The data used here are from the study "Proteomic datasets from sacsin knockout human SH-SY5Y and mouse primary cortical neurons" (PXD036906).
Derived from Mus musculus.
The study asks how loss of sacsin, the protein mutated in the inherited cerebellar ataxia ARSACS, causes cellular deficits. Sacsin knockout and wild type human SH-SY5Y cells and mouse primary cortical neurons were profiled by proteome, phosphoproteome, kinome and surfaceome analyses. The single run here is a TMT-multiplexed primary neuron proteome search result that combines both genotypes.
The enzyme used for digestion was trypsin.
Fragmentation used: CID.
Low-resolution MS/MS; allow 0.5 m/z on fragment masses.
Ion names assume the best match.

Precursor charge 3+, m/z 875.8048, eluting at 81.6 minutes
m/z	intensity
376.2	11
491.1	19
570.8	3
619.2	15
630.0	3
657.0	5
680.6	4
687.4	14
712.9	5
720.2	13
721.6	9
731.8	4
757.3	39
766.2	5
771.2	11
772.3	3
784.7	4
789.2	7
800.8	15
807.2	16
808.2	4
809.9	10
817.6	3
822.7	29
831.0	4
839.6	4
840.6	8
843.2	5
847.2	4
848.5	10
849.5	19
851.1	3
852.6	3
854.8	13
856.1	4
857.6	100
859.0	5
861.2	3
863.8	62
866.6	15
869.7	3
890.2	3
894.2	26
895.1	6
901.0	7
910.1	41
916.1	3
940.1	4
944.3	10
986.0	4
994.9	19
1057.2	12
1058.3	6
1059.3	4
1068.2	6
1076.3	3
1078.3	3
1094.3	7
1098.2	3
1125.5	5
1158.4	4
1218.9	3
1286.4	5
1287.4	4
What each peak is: 376.2 is y1 +K(tmt) | 491.1 is y2 +D | 619.2 is y3 +Q | 720.2 is y4 +T | 807.2 is y5 +S | 894.2 is y6 +S | 1094.3 is y8 +SL | 784.7 is y13^2 | 944.3 is b7 | 1057.2 is b8 +L | 1158.4 is b9 +T | 687.4 is b11^2 +QS | 766.2 is b13^2 +SA | 809.9 is b14^2 +S | 866.6 is b15^2 +L | 910.1 is b16^2 +S | 1125.5 is b20^2 | 789.2 is y5-H2O | 721.6 is b12-H2O^2 | 757.3 is b13-H2O^2 | 800.8 is b14-H2O^2 | 857.6 is b15-H2O^2 | 994.9 is b18-H2O^2 | 808.2 is y5+i | 895.1 is y6+i | 1058.3 is b8+i
Proposed peptide: (tmt)-VQSLTDALTQSSASLSSTQDK(tmt) [confident]
Modifications: a TMT 6/10/11-plex tag on the N-terminus and a TMT 6/10/11-plex tag on K21; Chemical formula: C104[13C]8H191N27[15N]2O42; Theoretical neutral mass: 2624.3910 Da; Mass error: +0.6 ppm; Bonds covered: 12 of 20; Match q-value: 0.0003; Protein match: Rootletin (Crocc, Q8CJ40); Taxon: Mus musculus; Residues the ladder does not order: V1-A7, Q10-S11, S12-A13